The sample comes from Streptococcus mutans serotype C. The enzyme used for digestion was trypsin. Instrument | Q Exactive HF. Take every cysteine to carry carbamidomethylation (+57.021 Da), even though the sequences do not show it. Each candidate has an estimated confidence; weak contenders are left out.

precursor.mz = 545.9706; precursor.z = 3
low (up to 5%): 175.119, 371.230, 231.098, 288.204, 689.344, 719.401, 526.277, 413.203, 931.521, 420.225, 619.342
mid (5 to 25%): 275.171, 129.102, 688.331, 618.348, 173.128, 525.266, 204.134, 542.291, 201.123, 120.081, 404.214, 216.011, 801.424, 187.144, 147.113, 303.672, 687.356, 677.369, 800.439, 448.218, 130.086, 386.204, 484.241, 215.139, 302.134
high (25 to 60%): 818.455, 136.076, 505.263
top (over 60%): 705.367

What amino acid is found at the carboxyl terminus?
Lysine, symbol K.

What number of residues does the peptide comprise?
Peptide length = 15 residues.

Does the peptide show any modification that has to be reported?
None to report.

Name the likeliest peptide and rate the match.
KEIGNYLISLTEAGK, confident

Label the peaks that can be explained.
| m/z | ion |
|---|---|
| 147.11 | y1 |
| 204.13 | y2 |
| 275.17 | y3 |
| 404.21 | y4 |
| 505.26 | y5 |
| 618.35 | y6 |
| 371.23 | b3 |
| 542.29 | b5 |
| 705.37 | b6 |
| 931.52 | b8 |
| 129.10 | y1-H2O |
| 130.09 | y1-NH3 |
| 386.20 | y4-H2O |
| 525.27 | b5-NH3 |
| 687.36 | b6-H2O |
| 688.33 | b6-NH3 |
| 800.44 | b7-H2O |
| 801.42 | b7-NH3 |
| 818.46 | precursor++ |
| 173.13 | int. IS-CO |
| 187.14 | int. LT-CO |
| 201.12 | int. IS |
| 215.14 | int. LT |
| 231.10 | int. TE |
| 302.13 | int. TEA |
| 448.22 | int. IGNY |
| 136.08 | immonium Y |

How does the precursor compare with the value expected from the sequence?
With a calculated m/z of 545.9699, the error comes to +1.2 ppm.

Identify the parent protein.
GMP synthase (IGS65_002180, A0AAX1K3E3), residues 111 to 125.